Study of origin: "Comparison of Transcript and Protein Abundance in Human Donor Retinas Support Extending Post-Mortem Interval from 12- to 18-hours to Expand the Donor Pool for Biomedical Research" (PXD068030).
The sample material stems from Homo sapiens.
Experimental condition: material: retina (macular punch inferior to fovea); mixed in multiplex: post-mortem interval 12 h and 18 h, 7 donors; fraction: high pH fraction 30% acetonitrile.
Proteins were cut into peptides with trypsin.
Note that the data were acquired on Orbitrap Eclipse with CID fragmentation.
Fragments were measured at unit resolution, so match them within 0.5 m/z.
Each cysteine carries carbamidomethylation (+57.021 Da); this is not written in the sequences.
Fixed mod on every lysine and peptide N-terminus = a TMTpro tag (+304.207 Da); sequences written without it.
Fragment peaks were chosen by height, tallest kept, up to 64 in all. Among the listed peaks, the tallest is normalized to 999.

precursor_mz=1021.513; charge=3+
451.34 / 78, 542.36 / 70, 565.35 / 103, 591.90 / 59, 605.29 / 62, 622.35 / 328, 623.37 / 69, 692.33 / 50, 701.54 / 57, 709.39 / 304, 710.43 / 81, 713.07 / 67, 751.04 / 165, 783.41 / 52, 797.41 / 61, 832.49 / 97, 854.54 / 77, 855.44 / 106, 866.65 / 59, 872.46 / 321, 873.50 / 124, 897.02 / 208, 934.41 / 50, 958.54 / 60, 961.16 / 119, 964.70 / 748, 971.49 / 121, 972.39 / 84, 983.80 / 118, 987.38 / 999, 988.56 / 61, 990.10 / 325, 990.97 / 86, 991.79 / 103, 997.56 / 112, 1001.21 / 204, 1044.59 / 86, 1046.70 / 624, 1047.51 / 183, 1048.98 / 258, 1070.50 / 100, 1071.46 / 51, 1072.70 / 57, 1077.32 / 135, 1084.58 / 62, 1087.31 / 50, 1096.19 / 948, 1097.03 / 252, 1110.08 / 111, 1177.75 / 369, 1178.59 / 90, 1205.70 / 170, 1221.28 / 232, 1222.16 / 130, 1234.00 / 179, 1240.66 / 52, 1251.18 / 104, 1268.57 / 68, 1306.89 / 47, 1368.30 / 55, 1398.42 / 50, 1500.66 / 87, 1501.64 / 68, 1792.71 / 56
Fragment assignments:
y1: 451.34
y2: 565.35
y3-NH3: 605.29
y3: 622.35
y3 M+1: 623.37
y4-NH3: 692.33
y4: 709.39
y4 M+1: 710.43
b10²⁺: 751.04
b4: 797.41
b11²⁺: 832.49
y5-H2O: 854.54
y5-NH3: 855.44
y5: 872.46
y5 M+1: 873.50
b12²⁺: 897.02
y6: 971.49
y6 M+1: 972.39
b13²⁺: 990.10
y15-H2O²⁺: 1044.59
b14²⁺: 1046.70
b6: 1070.50
b6 M+1: 1071.46
y7: 1084.58
b15²⁺: 1096.19
b16²⁺: 1177.75
b17²⁺: 1221.28
b19²⁺: 1306.89
b10: 1500.66
b10 M+1: 1501.64
b12: 1792.71
Possible peptides:
* YDTLCISDEVYEWLVYSGNK (99%)
Modified residues: only the fixed ones
Chemical formula: C127[13C]14H210N26[15N]4O43S
Matched intensity: 53%
Bonds covered: 12 of 19
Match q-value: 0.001
Taxon: Homo sapiens
Stretches of unproven order: Y1-L4, C5-I6, S7-V10